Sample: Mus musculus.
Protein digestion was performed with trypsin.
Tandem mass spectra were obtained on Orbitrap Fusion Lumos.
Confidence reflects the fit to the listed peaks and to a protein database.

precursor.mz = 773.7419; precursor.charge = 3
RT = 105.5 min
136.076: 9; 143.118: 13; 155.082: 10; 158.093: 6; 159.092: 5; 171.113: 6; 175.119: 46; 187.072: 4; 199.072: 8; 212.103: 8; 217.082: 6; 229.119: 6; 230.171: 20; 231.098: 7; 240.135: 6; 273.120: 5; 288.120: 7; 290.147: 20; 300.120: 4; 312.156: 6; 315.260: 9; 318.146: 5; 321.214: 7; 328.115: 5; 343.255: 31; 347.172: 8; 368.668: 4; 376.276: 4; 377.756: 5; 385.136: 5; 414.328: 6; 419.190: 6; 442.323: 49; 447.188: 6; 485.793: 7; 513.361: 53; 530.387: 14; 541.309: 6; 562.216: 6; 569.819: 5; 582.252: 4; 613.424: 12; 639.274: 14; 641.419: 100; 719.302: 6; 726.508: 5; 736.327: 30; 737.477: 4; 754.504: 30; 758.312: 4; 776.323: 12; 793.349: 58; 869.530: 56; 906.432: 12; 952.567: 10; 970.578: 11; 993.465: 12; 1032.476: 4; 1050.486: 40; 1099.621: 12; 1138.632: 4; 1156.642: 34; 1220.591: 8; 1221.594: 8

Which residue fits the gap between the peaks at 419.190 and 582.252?
Taking the difference yields 163.062, in agreement with tyrosine (Y), residue mass 163.063.

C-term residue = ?
Arginine, written R.

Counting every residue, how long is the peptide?
20 residues long.

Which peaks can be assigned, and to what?
y(1) +R (175.119) | y(2) +D (290.147) | y(3) +E (419.190) | y(4) +Y (582.252) | y(5) +G (639.274) | y(6) +P (736.327) | y(6)++ (368.668) | y(7) +G (793.349) | y(8) +L (906.432) | y(9) +S (993.465) | y(10) +G (1050.486) | y(12) +GI (1220.591) | b(1) +[TMT6plex]-L (343.255) | b(2) +V (442.323) | b(3) +A (513.361) | b(4) +Q (641.419) | b(5) +L (754.504) | b(6) +D (869.530) | b(7) +T (970.578) | b(8) +E (1099.621) | b(9) +G (1156.642) | y(1)-NH3 (158.093) | y(2)-NH3 (273.120) | y(6)-NH3 (719.302) | y(7)-NH3 (776.323) | y(10)-H2O (1032.476) | b(5)-NH3 (737.477) | b(7)-H2O (952.567) | b(9)-H2O (1138.632) | a(1) (315.260) | a(2) (414.328) | a(4) (613.424) | a(5) (726.508) | internal-VA-CO (143.118) | internal-GP (155.082) | internal-VA (171.113) | internal-EG (187.072) | internal-DT-H2O (199.072) | internal-GPG (212.103) | internal-DT (217.082) | internal-LD (229.119) | internal-TE (231.098) | internal-TEG (288.120) | internal-PGY (318.146) | internal-PGYE (447.188) | internal-PGYED (562.216) | imm Y (136.076) | whole tag (230.171) | y(12) isotope (1221.594)

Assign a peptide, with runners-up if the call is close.
  [TMT6plex]-LVAQLDTEGIGSLGPGYEDR, probability 0.99

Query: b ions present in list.
b1, b2, b3, b4, b5, b6, b7, b8 and b9.

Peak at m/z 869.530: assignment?
The peak at m/z 869.530 is assigned to b(6), which represents the first 6 residues (LVAQLD), charge 1+.

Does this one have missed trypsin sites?
No missed cleavages.

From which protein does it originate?
Immunoglobulin superfamily member 8 (Igsf8, Q8R366), residues 356 to 375.